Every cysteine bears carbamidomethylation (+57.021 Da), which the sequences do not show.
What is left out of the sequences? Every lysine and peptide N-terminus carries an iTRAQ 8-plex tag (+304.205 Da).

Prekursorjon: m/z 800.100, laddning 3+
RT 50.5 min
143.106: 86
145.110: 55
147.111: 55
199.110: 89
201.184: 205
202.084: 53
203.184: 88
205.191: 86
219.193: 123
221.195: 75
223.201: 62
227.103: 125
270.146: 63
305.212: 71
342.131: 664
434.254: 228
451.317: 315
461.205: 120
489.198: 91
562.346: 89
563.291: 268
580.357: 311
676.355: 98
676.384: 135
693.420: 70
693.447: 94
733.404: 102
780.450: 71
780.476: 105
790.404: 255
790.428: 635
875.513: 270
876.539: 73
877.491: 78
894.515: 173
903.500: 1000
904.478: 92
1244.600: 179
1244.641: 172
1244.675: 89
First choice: EELGGLPEDFLNSLEK (confident)
Elemental formula: C93[13C]14H172N24[15N]2O35
Matched intensity: 71%
Backbone bonds with an ion: 12 of 15
Protein: Thimet oligopeptidase (THOP1, A0ABI7YAK7)
Species: Felis catus
Neutral mass: 2397.278 Da
Residues the ladder does not order: P7-D9, F10-L11
Fragment ions:
  451.317 y1
  580.357 y2
  693.447 y3
  780.476 y4
  894.515 y5
  434.254 b1
  563.291 b2
  676.384 b3
  733.404 b4
  790.428 b5
  903.500 b6
  1244.641 b9
  562.346 y2-H2O
  877.491 y5-NH3
  875.513 a6
  202.084 int NS
  227.103 int PE
  342.131 int PED
  489.198 int PEDF
  305.212 whole tag

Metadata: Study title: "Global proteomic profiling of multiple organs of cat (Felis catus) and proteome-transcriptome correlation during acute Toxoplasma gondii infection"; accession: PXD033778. Taxonomy: Felis catus. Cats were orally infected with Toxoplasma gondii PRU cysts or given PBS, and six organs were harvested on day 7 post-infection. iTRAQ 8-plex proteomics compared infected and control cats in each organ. The sample: time: 7 days post-infection. The digesting enzyme was trypsin. Analysis was carried out on TripleTOF 5600.